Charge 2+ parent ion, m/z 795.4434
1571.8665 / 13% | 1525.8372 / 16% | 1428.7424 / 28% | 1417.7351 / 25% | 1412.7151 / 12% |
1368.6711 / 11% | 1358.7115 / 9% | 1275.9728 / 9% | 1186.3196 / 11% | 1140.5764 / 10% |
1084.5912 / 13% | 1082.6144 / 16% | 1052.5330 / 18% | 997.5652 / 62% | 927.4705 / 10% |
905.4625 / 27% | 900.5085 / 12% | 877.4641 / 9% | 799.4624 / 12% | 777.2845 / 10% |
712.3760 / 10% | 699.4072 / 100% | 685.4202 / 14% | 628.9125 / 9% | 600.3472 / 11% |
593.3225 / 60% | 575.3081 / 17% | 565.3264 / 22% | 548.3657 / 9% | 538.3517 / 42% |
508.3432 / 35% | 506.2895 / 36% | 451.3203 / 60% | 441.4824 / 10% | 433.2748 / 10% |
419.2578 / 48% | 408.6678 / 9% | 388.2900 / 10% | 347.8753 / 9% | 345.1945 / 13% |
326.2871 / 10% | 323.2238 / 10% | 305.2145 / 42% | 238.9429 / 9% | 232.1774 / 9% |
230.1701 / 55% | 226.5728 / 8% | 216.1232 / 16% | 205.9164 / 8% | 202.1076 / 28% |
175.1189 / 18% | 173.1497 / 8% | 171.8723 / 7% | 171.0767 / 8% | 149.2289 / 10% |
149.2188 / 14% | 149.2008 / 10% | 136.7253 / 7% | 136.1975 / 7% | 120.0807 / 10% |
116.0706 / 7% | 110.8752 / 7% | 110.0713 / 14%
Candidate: [TMTpro]-NSSPTNFSK[TMTpro] - 0.99
Modified residues: a TMTpro tag on the N-terminus and a TMTpro tag on K9
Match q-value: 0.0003
Protein's organism: Mus musculus
Neutral mass: 1588.872 Da
Identified fragments:
- y1, 451.3203
- y2, 538.3517
- y3, 685.4202
- y4, 799.4624
- y5, 900.5085
- y6, 997.5652
- y7, 1084.5912
- b1, 419.2578
- b2, 506.2895
- b3, 593.3225
- b6, 905.4625
- b7, 1052.5330
- b3-H2O, 575.3081
- a3, 565.3264
- a6, 877.4641
- imm F, 120.0807
- intact tag, 305.2145

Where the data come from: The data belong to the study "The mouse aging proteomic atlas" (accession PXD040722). Species sampled: Mus musculus. The sample: strain: C57BL/6J; genotype: wild type; mixed in run: ages 6, 15, 24 and 30 months. Enzyme: trypsin. The peptides were measured on Orbitrap Fusion Lumos.